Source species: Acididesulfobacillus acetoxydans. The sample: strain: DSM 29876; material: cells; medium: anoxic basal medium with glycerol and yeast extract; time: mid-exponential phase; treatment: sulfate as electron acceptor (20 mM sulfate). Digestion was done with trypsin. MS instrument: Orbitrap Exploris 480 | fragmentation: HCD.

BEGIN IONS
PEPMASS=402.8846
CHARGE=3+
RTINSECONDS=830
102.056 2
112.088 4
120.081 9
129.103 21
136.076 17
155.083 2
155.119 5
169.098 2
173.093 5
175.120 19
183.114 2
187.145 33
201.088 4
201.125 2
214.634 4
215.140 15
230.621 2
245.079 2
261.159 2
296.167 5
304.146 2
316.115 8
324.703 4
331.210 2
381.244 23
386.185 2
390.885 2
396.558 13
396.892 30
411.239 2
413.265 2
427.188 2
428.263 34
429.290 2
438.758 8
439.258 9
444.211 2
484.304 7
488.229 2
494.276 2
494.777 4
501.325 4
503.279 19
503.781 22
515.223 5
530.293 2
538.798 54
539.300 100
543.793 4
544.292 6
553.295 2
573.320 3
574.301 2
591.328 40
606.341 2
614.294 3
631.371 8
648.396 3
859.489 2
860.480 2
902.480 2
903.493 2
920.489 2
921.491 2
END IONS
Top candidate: unidentified
Measured neutral mass: 1205.632 Da